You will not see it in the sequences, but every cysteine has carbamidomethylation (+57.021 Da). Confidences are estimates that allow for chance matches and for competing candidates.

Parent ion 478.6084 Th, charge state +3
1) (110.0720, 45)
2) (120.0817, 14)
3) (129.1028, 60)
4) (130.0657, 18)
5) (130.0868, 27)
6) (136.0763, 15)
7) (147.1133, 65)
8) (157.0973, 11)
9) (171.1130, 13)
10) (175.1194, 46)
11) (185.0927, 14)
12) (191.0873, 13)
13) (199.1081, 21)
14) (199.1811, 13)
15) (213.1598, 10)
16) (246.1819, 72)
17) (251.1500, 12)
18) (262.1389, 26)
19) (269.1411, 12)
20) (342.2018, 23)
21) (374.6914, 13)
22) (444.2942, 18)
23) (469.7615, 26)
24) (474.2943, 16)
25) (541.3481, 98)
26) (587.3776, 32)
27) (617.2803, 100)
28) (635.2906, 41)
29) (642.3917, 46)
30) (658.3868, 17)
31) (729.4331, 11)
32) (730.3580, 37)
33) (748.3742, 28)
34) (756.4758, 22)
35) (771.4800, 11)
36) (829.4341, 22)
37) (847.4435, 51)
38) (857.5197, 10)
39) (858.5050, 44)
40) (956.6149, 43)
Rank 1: EHRPDLVILDVK
Confidence: almost certain, 99%
Close rivals: none
PTMs: none; Chemical formula: C64H108N18O19; Theoretical neutral mass: 1432.8038 Da; Error: -0.3 ppm; Matched intensity: 53%; Protein: Transcriptional regulatory protein pdtaR (pdtaR, A0ABY3Z930); Residues: 65-76; Precursor neutral mass: 1432.803 Da; Residues whose order the peaks leave open: E1-D5, L9-D10
Identified fragments:
110.07  imm(H)
129.10  y1-H2O
130.09  y1-NH3
147.11  y1
213.16  internal-LV
246.18  y2
342.20  internal-ILD
374.69  b6++
474.29  y4
587.38  y5
617.28  b5-H2O
635.29  b5
730.36  b6-H2O
748.37  b6
829.43  b7-H2O
847.44  b7

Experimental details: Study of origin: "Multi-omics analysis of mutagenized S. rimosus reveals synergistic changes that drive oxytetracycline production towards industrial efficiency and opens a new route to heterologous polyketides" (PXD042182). The sample was obtained from Streptomyces rimosus subsp. rimosus. Sample details: material: cells. Proteins were digested with trypsin. The instrument in this experiment was Q Exactive HF. Charge deconvolution was applied to those fragments whose charge was readable.